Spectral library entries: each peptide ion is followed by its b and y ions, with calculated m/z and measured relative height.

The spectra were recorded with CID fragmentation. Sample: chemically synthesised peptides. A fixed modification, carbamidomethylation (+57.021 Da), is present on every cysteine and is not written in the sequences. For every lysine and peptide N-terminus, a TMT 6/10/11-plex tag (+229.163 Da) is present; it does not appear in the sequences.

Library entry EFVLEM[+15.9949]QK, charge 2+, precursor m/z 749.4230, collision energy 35
* 359.213 = 50 <b1>
* 376.276 = 50 <y1>
* 506.281 = 50 <b2>
* 605.350 = 100 <b3>
* 651.370 = 50 <y3>
* 847.476 = 100 <b5>
* 893.496 = 50 <y5>

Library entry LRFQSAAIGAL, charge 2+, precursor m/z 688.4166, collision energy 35
* 260.160 = 1 <y3>
* 373.245 = 2 <y4>
* 431.261 = 2 <b5 2+>
* 466.779 = 7 <b6 2+>
* 499.355 = 1 <b2>
* 502.298 = 45 <b7 2+>
* 558.840 = 57 <b8 2+>
* 587.351 = 90 <b9 2+>
* 622.869 = 100 <b10 2+>
* 774.482 = 3 <b4>
* 861.514 = 1 <b5>
* 932.552 = 5 <b6>
* 1003.589 = 21 <b7>
* 1033.579 = 2 <y10>
* 1116.673 = 10 <b8>
* 1173.694 = 5 <b9>
* 1244.731 = 2 <b10>

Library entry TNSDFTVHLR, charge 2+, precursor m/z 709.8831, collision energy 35
* 288.203 = 4 <y2>
* 331.218 = 6 <b1>
* 425.262 = 7 <y3>
* 445.261 = 6 <b2>
* 524.330 = 4 <y4>
* 532.293 = 5 <b3>
* 544.778 = 1 <y9 2+>
* 566.285 = 30 <b8 2+>
* 622.827 = 10 <b9 2+>
* 625.378 = 4 <y5>
* 647.320 = 100 <b4>
* 772.446 = 92 <y6>
* 794.388 = 6 <b5>
* 887.473 = 6 <y7>
* 895.436 = 14 <b6>
* 974.505 = 8 <y8>
* 994.504 = 33 <b7>
* 1088.548 = 13 <y9>
* 1131.563 = 14 <b8>
* 1244.647 = 11 <b9>

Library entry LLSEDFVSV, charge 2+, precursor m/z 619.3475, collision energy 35
* 205.118 = 24 <y2>
* 304.187 = 3 <y3>
* 343.254 = 1 <b1>
* 451.255 = 1 <y4>
* 456.338 = 5 <b2>
* 543.370 = 2 <b3>
* 566.282 = 2 <y5>
* 672.413 = 1 <b4>
* 787.440 = 4 <b5>
* 934.508 = 23 <b6>
* 1033.577 = 100 <b7>
* 1120.609 = 1 <b8>

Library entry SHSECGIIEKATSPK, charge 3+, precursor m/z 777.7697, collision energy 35
* 317.202 = 14 <b1>
* 366.726 = 5 <y5 2+>
* 376.276 = 62 <y1>
* 415.687 = 5 <b5 2+>
* 444.198 = 8 <b6 2+>
* 454.261 = 14 <b2>
* 473.328 = 92 <y2>
* 500.740 = 16 <b7 2+>
* 541.293 = 16 <b3>
* 545.355 = 95 <y6 2+>
* 557.282 = 5 <b8 2+>
* 560.361 = 32 <y3>
* 609.877 = 32 <y7 2+>
* 621.803 = 14 <b9 2+>
* 661.408 = 62 <y4>
* 666.419 = 41 <y8 2+>
* 670.336 = 43 <b4>
* 732.445 = 65 <y5>
* 751.471 = 46 <y10 2+>
* 800.432 = 76 <b10 2+>
* 830.366 = 14 <b5>
* 831.487 = 68 <y11 2+>
* 835.950 = 38 <b11 2+>
* 886.474 = 46 <b12 2+>
* 887.388 = 16 <b6>
* 896.008 = 27 <y12 2+>
* 929.990 = 78 <b13 2+>
* 939.524 = 70 <y13 2+>
* 978.517 = 38 <b14 2+>
* 1000.472 = 27 <b7>
* 1008.053 = 27 <y14 2+>
* 1089.703 = 100 <y6>
* 1113.556 = 19 <b8>
* 1218.746 = 11 <y7>
* 1242.599 = 32 <b9>
* 1331.830 = 5 <y8>
* 1858.973 = 5 <b13>

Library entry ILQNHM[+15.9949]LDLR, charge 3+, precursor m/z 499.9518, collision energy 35
* 175.119 = 7 <y1>
* 288.203 = 100 <y2>
* 343.254 = 7 <b1>
* 400.708 = 21 <y6 2+>
* 403.230 = 14 <y3>
* 418.253 = 71 <b5 2+>
* 456.338 = 14 <b2>
* 457.729 = 21 <y7 2+>
* 491.771 = 43 <b6 2+>
* 516.314 = 50 <y4>
* 548.313 = 21 <b7 2+>
* 578.301 = 7 <y9 2+>
* 584.397 = 29 <b3>
* 605.826 = 100 <b8 2+>
* 662.368 = 7 <b9 2+>
* 663.349 = 50 <y5>
* 698.440 = 43 <b4>

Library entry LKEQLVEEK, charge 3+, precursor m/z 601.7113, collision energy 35
* 317.684 = 1 <y3 2+>
* 343.254 = 5 <b1>
* 350.760 = 9 <b2 2+>
* 376.276 = 28 <y1>
* 415.281 = 51 <b3 2+>
* 423.760 = 2 <y5 2+>
* 479.310 = 81 <b4 2+>
* 487.790 = 2 <y6 2+>
* 505.318 = 28 <y2>
* 535.852 = 100 <b5 2+>
* 552.311 = 4 <y7 2+>
* 585.387 = 49 <b6 2+>
* 634.361 = 45 <y3>
* 649.908 = 31 <b7 2+>
* 700.512 = 7 <b2>
* 714.429 = 37 <b8 2+>
* 730.940 = 18 <y8 2+>
* 733.429 = 40 <y4>
* 829.555 = 2 <b3>
* 846.513 = 20 <y5>
* 957.613 = 8 <b4>
* 974.572 = 9 <y6>
* 1070.697 = 1 <b5>
* 1103.615 = 3 <y7>
* 1169.766 = 3 <b6>